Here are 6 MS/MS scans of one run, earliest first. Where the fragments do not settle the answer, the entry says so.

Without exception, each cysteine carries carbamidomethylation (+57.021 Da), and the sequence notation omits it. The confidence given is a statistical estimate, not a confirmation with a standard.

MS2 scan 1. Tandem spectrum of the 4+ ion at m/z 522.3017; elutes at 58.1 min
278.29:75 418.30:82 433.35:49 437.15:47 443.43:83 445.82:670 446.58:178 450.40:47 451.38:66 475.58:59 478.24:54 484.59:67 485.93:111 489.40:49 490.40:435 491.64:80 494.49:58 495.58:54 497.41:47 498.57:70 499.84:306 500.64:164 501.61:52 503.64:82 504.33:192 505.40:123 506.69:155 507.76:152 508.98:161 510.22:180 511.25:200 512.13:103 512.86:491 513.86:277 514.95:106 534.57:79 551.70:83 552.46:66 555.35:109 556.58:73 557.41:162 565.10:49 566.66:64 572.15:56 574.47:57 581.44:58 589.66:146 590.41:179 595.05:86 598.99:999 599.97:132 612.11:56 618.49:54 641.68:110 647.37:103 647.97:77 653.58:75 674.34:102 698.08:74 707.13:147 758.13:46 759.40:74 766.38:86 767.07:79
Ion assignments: -
Likeliest peptide: no reliable match

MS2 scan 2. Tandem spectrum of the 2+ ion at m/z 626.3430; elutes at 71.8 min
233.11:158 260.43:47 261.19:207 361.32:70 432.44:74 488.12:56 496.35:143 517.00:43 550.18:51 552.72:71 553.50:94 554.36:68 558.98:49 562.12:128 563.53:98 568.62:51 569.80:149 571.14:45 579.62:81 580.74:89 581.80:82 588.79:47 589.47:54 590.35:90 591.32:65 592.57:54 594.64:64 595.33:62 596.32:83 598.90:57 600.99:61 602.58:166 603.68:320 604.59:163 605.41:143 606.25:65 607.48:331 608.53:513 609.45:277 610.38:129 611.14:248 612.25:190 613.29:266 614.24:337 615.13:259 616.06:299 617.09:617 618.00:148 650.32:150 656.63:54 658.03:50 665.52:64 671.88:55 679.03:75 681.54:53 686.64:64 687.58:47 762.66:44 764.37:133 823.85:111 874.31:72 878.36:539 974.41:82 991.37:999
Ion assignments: [(361.32, "y(3) +TLK"), (432.44, "y(4) +A"), (563.53, "y(5) +M"), (650.32, "y(6) +S"), (764.37, "y(7) +N"), (878.36, "y(8) +N"), (991.37, "y(9) +I"), (496.35, "y(9)(2+)"), (569.80, "y(10)(2+) +F"), (261.19, "b(2) +IF"), (488.12, "b(4) +IN"), (874.31, "b(8)-NH3"), (233.11, "a(2)"), (974.41, "b(9)-H2O or y(9)-NH3"), (617.09, "prec-H2O(2+)")]
Likeliest peptide: IFINNSMATLK
Match probability: 99%
Molecular formula: C56H94N14O16S

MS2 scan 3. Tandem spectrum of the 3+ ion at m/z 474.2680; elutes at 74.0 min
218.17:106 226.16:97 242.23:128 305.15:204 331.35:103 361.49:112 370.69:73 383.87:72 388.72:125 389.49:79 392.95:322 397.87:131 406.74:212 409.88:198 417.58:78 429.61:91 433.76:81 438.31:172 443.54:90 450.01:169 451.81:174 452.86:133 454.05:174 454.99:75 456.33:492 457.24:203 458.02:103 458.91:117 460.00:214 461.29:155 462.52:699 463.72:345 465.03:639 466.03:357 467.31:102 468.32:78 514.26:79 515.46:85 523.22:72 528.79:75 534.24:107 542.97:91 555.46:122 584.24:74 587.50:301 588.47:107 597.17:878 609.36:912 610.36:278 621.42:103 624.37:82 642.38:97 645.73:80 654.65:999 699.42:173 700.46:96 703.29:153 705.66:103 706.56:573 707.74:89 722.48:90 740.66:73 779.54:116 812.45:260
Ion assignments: [(218.17, "y(2) +AK"), (331.35, "y(3) +L"), (609.36, "y(5) +MF"), (722.48, "y(6) +L"), (779.54, "y(7) +G"), (433.76, "y(8)(2+) +S"), (597.17, "y(11)(2+) +KPT"), (654.65, "y(12)(2+) +D"), (555.46, "b(5)"), (642.38, "b(6) +S"), (699.42, "b(7) +G"), (812.45, "b(8) +L"), (406.74, "b(8)(2+)"), (461.29, "y(4)-NH3"), (610.36, "y(5) isotope"), (700.46, "b(7) isotope")]
Likeliest peptide: LDKPTSGLMFLAK
Match probability: 99%
Molecular formula: C65H109N15O18S

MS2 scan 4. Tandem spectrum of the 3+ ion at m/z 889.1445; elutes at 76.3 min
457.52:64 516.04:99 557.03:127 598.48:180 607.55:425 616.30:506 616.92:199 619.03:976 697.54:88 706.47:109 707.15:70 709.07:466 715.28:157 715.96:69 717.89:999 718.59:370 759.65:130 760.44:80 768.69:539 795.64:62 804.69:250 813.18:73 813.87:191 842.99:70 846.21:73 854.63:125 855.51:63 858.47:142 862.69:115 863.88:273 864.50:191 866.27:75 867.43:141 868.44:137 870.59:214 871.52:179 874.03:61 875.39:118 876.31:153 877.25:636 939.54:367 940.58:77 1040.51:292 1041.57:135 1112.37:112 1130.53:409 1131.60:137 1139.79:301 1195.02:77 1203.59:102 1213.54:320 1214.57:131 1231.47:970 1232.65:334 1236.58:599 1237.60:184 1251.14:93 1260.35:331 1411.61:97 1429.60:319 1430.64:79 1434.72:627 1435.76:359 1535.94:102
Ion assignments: [(939.54, "y(8)"), (1040.51, "y(9) +T"), (1236.58, "y(11) +PV"), (619.03, "y(11)(2+)"), (1434.72, "y(13) +PT"), (717.89, "y(13)(2+)"), (1535.94, "y(14) +T"), (768.69, "y(14)(2+)"), (846.21, "y(24)(3+)"), (1130.53, "b(11)"), (1231.47, "b(12) +T"), (616.30, "b(12)(2+)"), (1429.60, "b(14) +PT"), (715.28, "b(14)(2+)"), (813.87, "b(16)(2+) +PV"), (863.88, "b(17)(2+) +T"), (1139.79, "b(22)(2+)"), (1203.59, "b(23)(2+) +Q"), (1260.35, "b(24)(2+) +I"), (1112.37, "b(11)-H2O"), (1213.54, "b(12)-H2O"), (1411.61, "b(14)-H2O"), (706.47, "b(14)-H2O(2+)"), (1251.14, "b(24)-H2O(2+)"), (940.58, "y(8) isotope"), (1041.57, "y(9) isotope"), (1131.60, "b(11) isotope"), (1214.57, "b(12)-H2O isotope"), (1232.65, "b(12) isotope"), (1237.60, "y(11) isotope"), (1430.64, "b(14) isotope"), (1435.76, "y(13) isotope")]
Likeliest peptide: ERPSTANSSSITPTPVTPNNLIQIK
Match probability: 90%
Molecular formula: C114H193N33O40

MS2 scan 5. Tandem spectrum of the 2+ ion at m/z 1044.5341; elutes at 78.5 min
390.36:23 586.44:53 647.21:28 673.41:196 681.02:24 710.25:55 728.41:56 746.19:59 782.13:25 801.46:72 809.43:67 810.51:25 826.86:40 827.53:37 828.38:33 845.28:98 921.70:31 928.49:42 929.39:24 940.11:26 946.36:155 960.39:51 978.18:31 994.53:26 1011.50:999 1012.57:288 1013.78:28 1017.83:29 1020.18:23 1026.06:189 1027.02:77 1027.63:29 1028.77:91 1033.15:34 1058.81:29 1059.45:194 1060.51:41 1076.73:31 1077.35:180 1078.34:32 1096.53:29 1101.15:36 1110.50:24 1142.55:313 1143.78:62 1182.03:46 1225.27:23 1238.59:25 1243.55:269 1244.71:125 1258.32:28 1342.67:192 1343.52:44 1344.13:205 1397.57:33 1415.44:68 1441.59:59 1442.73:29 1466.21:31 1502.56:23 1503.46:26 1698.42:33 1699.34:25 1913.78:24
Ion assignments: [(390.36, "y(3) +TNR"), (586.44, "y(5) +PV"), (673.41, "y(6) +S"), (801.46, "y(7) +Q"), (1011.50, "y(9) +PL"), (1142.55, "y(10) +M"), (1243.55, "y(11) +T"), (1342.67, "y(12) +V"), (1441.59, "y(13) +V"), (647.21, "b(7)"), (746.19, "b(8) +V"), (845.28, "b(9) +V"), (946.36, "b(10) +T"), (1077.35, "b(11) +M"), (1415.44, "b(14) +PLQ"), (1502.56, "b(15) +S"), (994.53, "y(9)-NH3"), (728.41, "b(8)-H2O"), (928.49, "b(10)-H2O"), (1059.45, "b(11)-H2O"), (1397.57, "b(14)-H2O"), (929.39, "b(10)-H2O isotope"), (1012.57, "y(9) isotope"), (1060.51, "b(11)-H2O isotope"), (1078.34, "b(11) isotope"), (1244.71, "y(11) isotope"), (1343.52, "y(12) isotope"), (1442.73, "y(13) isotope"), (1503.46, "b(15) isotope")]
Likeliest peptide: GVCASTAVVTMPLQSPVTNR
Match probability: 99%
Molecular formula: C87H150N26O29S2

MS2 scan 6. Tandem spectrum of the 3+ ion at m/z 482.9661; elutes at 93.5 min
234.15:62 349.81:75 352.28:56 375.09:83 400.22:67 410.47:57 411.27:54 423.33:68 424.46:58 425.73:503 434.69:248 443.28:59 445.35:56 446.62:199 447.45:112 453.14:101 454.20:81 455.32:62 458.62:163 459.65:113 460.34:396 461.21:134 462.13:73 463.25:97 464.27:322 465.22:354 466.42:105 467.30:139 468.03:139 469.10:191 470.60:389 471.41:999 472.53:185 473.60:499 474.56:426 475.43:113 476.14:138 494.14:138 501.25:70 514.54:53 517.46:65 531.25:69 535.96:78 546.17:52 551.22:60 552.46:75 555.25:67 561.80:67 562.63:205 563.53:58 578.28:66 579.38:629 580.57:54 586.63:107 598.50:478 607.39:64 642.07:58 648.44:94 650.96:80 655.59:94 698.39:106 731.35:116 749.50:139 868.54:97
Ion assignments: -
Likeliest peptide: none found

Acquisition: The sample is from Saccharomyces cerevisiae. The study looks for older proteins that are asymmetrically kept by budding yeast mother cells during division. Cells were synchronized in G1 with alpha-factor mating pheromone, then grown through one cycle while newly made proteins were labelled with a stable isotope amino acid. Mother and daughter cells were then separated and analysed in three datasets, each split into fractions. The sample: material: daughter cells; treatment: alpha-factor synchronization; time: one cell cycle after G1 release; fraction: fraction 23. Protease for the digest: trypsin. Which instrument? LTQ Orbitrap. Fragment m/z values are accurate only to about 0.5.